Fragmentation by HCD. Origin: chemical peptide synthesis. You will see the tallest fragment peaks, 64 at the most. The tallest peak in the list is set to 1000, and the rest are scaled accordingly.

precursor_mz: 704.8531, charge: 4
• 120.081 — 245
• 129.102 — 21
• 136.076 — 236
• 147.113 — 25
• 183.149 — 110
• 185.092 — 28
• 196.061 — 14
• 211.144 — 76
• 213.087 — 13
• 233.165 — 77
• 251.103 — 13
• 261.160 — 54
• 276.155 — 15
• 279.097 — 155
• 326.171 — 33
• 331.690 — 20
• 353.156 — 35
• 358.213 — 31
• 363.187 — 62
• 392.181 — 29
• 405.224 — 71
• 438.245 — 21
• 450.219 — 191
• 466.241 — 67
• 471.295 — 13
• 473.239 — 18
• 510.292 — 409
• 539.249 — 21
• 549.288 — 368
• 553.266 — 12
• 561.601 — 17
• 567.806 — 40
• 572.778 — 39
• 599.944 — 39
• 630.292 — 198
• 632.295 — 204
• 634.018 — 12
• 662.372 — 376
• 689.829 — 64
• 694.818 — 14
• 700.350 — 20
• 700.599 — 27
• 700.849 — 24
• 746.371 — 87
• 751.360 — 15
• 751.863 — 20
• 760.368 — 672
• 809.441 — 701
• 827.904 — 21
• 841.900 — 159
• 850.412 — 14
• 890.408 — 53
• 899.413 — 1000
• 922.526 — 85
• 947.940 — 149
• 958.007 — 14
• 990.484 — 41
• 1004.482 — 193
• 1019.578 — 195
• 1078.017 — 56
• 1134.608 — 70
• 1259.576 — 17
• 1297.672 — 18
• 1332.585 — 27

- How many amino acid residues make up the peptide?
  Residues: 25.

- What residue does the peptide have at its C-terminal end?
  Residue: lysine (K).

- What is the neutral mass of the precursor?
  It is 2815.383 Da, since (m/z − 1.00728) × 4 gives that value.

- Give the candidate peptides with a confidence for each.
  * AGSHISSNRAYDFLYDPLFIVSSEK (99%)

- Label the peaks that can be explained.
  899.413 (b16++), 809.441 (y7), 760.368 (b14++), 510.292 (y9++), 662.372 (y6), 549.288 (y5), 120.081 (imm F), 136.076 (imm Y), 632.295 (b17+++), 630.292 (b12++), 1019.578 (y9), 1004.482 (b18++), 450.219 (y4), 841.900 (b15++), 279.097 (int YD), 947.940 (b17++), 183.149 (int PL-CO), 922.526 (y8), 233.165 (int FL-CO), 211.144 (int PL), 405.224 (y7++), 1134.608 (y10), 466.241 (b5), 363.187 (y3), 1078.017 (b19++), 261.160 (int FL), 890.408 (b16-H2O++), 567.806 (y10++), 572.778 (b11++), 599.944 (b16+++), 353.156 (b4), 326.171 (int DPL), 358.213 (int PLF), 392.181 (int LYD), 185.092 (int DP-CO), 700.599 (parent-NH3++++), 147.113 (y1), 700.849 (parent-NH3++++ isotope), 129.102 (y1-H2O), 438.245 (a5), 539.249 (int YDFL), 751.863 (b14-H2O++ isotope), 331.690 (y6++), 700.350 (parent-H2O++++), 473.239 (int DPLF), 1297.672 (y11), 1259.576 (b12), 561.601 (b15+++), 751.360 (b14-H2O++), 276.155 (y2), 694.818 (b13-H2O++), 471.295 (int PLFI), 213.087 (int DP), 251.103 (int YD-CO)

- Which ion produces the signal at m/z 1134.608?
  The ion observed at m/z 1134.608 is y10. It represents the last 10 residues (DPLFIVSSEK), charge 1+.

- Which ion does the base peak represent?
  At m/z 899.413: b16++, corresponding to the first 16 residues (AGSHISSNRAYDFLYD), charge 2+.

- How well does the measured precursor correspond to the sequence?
  The mass error is +0.6 ppm, as the calculated m/z is 704.8527.